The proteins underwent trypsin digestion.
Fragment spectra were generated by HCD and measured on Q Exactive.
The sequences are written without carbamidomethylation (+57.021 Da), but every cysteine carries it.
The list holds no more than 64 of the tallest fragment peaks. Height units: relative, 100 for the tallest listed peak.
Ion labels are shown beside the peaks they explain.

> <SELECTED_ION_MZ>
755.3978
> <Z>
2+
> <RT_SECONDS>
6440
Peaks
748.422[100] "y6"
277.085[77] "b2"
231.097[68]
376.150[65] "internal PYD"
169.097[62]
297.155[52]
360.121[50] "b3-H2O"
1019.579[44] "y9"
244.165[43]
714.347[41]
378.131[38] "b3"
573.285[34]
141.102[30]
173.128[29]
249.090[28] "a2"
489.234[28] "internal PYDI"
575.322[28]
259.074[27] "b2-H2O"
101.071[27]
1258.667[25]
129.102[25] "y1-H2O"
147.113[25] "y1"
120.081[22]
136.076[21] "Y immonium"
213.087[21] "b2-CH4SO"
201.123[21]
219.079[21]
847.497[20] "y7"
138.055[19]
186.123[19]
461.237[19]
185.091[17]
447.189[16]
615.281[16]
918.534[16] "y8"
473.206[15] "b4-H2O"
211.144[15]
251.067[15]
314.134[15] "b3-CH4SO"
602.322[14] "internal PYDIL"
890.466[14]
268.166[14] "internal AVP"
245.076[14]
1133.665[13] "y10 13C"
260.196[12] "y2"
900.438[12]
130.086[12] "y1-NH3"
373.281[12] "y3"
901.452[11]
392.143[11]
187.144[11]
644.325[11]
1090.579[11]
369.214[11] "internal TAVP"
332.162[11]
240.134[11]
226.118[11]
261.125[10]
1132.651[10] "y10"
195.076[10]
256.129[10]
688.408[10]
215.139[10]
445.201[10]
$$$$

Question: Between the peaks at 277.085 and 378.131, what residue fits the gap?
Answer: Delta = 101.046; match: threonine (T) (residue mass 101.048).

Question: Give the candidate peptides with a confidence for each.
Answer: M[Oxidation]ETITAVPYDILK, probability 0.99

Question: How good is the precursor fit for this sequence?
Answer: Error +0.9 ppm vs. calculated m/z 755.3971.